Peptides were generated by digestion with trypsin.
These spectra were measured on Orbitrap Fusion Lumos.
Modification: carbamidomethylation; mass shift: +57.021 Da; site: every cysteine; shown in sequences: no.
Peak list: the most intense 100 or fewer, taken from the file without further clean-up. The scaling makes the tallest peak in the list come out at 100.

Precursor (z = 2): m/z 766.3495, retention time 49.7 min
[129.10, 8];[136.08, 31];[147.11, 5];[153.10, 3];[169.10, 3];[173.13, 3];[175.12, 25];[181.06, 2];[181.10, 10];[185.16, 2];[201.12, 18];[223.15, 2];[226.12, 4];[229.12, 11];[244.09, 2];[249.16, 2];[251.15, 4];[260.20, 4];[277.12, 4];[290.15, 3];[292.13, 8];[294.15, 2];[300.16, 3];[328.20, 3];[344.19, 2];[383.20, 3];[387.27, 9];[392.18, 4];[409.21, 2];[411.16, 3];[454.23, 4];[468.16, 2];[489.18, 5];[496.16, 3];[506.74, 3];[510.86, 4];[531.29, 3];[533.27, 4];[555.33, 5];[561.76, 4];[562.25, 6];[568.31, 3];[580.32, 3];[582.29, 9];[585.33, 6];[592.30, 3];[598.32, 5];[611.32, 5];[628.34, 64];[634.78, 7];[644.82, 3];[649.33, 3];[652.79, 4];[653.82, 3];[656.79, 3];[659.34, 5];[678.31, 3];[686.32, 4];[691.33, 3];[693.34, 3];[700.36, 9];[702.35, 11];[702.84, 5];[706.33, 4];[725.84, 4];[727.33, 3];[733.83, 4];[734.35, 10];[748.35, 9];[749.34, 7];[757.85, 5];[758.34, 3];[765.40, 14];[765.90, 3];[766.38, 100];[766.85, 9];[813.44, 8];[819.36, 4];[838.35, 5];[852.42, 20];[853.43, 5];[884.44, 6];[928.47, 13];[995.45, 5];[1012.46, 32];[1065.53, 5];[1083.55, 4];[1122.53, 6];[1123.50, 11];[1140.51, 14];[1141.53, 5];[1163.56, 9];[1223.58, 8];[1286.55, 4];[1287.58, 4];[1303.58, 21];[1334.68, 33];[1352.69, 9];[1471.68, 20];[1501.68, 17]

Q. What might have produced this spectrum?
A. {"DLYQCSHPQLDR": "99%"}

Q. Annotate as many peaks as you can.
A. 175.12 y1 +R | 290.15 y2 +D | 531.29 y4 +QL | 628.34 y5 +P | 383.20 y6 2+ +H | 852.42 y7 +S | 1012.46 y8 +C | 506.74 y8 2+ | 1140.51 y9 +Q | 1303.58 y10 +Y | 229.12 b2 +DL | 392.18 b3 +Y | 611.32 y5-NH3 | 995.45 y8-NH3 | 1123.50 y9-NH3 | 561.76 y9-H2O 2+ | 562.25 y9-NH3 2+ | 1286.55 y10-NH3 | 201.12 a2 | 757.85 precursor-NH3 2+ | 226.12 int(PQ) | 292.13 int(YQ) | 454.23 int(PQLD) | 136.08 imm. Y